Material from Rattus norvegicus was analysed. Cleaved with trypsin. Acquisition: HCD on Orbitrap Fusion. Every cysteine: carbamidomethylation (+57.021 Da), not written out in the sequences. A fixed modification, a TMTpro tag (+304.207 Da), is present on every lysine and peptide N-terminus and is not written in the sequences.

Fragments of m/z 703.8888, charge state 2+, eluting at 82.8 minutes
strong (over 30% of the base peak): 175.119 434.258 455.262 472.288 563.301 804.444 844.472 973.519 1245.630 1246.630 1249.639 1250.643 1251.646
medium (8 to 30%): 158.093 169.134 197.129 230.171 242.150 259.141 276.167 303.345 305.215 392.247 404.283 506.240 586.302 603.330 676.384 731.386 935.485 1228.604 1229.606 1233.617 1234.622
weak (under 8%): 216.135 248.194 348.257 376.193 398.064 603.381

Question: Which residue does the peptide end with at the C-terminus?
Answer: R, that is, arginine.

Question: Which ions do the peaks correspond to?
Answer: y1 = 175.119, y2 = 276.167, y4 = 472.288, y5 = 603.330, y6 = 731.386, y7 = 844.472, y8 = 973.519, b1 = 434.258, b2 = 563.301, b3 = 676.384, b4 = 804.444, b5 = 935.485, y1-NH3 = 158.093, y2-NH3 = 259.141, y4-NH3 = 455.262, y5-NH3 = 586.302, internal PV-CO = 169.134, internal PV = 197.129, internal LQ = 242.150, whole tag = 305.215

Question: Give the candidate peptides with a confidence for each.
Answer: EELQMPVTR, probability 0.99

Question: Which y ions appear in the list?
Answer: y1, y2, y4, y5, y6, y7 and y8.

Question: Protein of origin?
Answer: Katanin p60 ATPase-containing subunit A-like 1 (Katnal1, Q5XIK7), residues 448 to 456.

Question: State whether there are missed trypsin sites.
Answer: No missed sites.